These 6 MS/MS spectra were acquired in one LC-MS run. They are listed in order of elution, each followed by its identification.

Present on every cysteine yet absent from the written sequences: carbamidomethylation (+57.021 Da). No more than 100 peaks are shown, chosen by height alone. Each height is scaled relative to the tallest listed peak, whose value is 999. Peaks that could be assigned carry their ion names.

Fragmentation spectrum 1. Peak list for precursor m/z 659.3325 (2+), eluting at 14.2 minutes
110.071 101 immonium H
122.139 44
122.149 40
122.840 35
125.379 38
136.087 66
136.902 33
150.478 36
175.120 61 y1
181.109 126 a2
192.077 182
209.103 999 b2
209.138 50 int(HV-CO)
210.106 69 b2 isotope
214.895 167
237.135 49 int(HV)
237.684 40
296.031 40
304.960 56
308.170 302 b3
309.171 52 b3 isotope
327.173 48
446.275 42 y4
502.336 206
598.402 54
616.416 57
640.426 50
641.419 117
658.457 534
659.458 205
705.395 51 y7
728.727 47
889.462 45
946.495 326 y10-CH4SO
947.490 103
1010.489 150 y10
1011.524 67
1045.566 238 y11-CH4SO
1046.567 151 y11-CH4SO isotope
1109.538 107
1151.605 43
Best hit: AHVGTM[Oxidation]SATLASR 90%
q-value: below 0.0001; Source protein: ATP synthase subunit b (atpF, P9WPV5); Position in protein: 146-158; Taxon: Mycobacterium tuberculosis

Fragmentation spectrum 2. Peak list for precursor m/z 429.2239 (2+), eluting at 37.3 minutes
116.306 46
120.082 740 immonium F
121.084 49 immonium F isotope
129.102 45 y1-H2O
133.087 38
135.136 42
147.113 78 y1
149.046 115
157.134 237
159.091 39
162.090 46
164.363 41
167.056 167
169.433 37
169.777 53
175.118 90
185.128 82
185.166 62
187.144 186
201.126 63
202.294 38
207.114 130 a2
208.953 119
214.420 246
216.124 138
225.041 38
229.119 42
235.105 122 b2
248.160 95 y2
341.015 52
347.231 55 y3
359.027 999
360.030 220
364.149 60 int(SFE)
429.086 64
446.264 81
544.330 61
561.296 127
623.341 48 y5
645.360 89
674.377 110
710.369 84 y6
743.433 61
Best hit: FSFEVTK 99%
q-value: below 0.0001

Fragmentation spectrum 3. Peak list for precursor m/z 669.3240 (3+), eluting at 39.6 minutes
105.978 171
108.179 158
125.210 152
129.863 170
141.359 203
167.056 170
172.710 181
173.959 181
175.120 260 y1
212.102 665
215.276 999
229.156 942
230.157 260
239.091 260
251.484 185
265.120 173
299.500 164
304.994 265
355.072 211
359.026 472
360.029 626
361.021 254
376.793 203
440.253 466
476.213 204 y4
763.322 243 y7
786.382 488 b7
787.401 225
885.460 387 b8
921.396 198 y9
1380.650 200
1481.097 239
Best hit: VRGMDINVVTSAATDDEGR 90%
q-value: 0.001; Source protein: Large ribosomal subunit protein uL5 (rplE, P9WH83); Position in protein: 156-174; Taxon: Mycobacterium tuberculosis

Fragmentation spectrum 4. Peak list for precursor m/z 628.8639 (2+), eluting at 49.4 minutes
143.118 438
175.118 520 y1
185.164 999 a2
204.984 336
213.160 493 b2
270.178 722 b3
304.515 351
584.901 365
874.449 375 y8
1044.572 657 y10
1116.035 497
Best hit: LVGIVTEADIAR 90%
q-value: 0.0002; Source protein: Hypoxic response protein 1 (hrp1, P9WJA3); Position in protein: 110-121; Taxon: Mycobacterium tuberculosis

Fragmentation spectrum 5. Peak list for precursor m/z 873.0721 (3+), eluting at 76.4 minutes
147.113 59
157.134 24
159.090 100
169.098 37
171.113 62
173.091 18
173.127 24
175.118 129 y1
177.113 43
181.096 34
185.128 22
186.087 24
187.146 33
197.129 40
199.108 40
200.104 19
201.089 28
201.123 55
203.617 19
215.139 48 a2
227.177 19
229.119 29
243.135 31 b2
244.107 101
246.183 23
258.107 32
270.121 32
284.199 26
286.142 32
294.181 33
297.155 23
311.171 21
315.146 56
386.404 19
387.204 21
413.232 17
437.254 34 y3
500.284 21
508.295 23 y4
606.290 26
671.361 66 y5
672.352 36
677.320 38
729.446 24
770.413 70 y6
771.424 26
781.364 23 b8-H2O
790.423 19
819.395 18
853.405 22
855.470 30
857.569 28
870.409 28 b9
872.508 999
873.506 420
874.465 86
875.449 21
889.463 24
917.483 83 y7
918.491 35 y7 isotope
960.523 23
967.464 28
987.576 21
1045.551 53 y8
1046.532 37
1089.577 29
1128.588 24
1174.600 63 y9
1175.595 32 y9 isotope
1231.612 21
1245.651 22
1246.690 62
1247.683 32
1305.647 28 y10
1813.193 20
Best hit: ELHSSGSTAQENAMEQFVYAYVR 99%
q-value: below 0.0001; Source protein: Phosphate-binding protein PstS 2 (pstS2, P9WGT9); Position in protein: 48-70; Taxon: Mycobacterium tuberculosis

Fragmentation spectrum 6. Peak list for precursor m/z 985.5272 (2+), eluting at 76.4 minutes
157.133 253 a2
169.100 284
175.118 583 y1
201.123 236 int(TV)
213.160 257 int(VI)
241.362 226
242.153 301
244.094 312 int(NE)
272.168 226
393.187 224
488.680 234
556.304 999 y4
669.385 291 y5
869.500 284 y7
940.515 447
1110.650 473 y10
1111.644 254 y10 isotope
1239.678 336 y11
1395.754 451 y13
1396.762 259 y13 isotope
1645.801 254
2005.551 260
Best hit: ALNEFGVEGLATVIPFHR 90%
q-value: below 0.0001; Source protein: Biotin-dependent acyl-coenzyme A carboxylase alpha3 subunit (accA3, P96890); Position in protein: 415-432; Taxon: Mycobacterium tuberculosis

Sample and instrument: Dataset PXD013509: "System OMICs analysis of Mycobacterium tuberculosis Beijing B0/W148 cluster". Species: Mycobacterium tuberculosis. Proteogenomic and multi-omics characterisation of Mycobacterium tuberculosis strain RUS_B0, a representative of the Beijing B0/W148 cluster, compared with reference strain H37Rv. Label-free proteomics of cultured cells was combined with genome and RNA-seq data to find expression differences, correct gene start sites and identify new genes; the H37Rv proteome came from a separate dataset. The sample: material: cells; medium: Middlebrook 7H9 with OADC; extract: whole-cell lysate, in-gel trypsin digest. Protease: trypsin. Run on Q Exactive.